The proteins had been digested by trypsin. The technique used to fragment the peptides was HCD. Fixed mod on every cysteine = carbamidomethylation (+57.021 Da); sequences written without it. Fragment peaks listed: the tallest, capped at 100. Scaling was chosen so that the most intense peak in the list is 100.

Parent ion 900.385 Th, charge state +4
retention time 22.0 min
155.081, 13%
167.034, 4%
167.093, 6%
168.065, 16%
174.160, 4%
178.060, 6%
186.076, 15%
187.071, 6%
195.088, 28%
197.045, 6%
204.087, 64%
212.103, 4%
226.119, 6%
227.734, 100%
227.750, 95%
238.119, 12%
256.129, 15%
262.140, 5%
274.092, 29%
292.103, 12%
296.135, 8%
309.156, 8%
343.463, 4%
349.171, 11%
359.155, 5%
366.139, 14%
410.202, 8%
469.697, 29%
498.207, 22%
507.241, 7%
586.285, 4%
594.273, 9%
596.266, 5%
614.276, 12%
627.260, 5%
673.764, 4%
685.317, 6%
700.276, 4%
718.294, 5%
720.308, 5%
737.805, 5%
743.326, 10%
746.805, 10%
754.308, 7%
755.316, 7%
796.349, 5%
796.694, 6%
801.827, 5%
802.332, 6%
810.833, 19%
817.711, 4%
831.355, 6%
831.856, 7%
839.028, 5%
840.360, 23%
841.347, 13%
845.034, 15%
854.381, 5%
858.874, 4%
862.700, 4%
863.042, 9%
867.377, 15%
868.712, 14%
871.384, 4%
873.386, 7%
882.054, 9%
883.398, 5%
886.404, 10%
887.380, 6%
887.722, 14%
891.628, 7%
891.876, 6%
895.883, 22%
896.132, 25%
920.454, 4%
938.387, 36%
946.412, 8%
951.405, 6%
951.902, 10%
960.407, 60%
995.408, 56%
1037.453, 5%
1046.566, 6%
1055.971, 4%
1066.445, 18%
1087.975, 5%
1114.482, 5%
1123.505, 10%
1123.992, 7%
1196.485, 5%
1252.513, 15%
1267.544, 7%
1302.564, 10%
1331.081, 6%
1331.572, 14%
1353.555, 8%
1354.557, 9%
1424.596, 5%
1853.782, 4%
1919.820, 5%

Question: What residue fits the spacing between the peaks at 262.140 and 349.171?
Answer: A gap of 87.031 fits serine (S), residue mass 87.032.

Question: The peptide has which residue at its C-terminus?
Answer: Lysine (K)

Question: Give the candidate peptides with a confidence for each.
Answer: GHTGPSSNSDHGTEAGQIGEPGTATGEAGPSCSSASDK, 0.99

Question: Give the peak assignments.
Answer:
  262.140 y2
  349.171 y3
  507.241 y5
  594.273 y6
  754.308 y7
  938.387 y9
  469.697 y9^2
  995.408 y10
  498.207 y10^2
  1066.445 y11
  1252.513 y13
  1353.555 y14
  1424.596 y15
  840.360 y18^2
  195.088 b2
  296.135 b3
  718.294 b15^2
  746.805 b16^2
  810.833 b17^2
  867.377 b18^2
  895.883 b19^2
  1919.820 b20
  960.407 b20^2
  1037.453 b22^2
  1087.975 b23^2
  845.034 b27^3
  1302.564 b28^2
  868.712 b28^3
  1331.081 b29^2
  887.722 b29^3
  831.355 y18-H2O^2
  831.856 y18-NH3^2
  720.308 b8-H2O
  673.764 b14-H2O^2
  737.805 b16-H2O^2
  801.827 b17-H2O^2
  858.874 b18-NH3^2
  887.380 b19-NH3^2
  951.405 b20-H2O^2
  951.902 b20-NH3^2
  1114.482 b24-H2O^2
  167.093 a2
  896.132 precursor-NH3^4
  155.081 GP internal
  187.071 GE internal
  226.119 AGP internal
  238.119 TGP-H2O internal
  256.129 TGP internal
  359.155 GTEA internal
  802.332 b17-H2O^2+i
  1331.572 b29^2+i
  1354.557 y14+i

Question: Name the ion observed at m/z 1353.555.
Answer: The ion y14 accounts for m/z 1353.555: the last 14 residues (TGEAGPSCSSASDK), charge 1+.

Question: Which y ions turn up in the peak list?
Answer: y2, y3, y5, y6, y7, y9, y10, y11, y13, y14, y15 and y18.

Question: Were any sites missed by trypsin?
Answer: It has none.

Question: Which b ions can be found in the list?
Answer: b2, b3, b15, b16, b17, b18, b19, b20, b22, b23, b27, b28 and b29.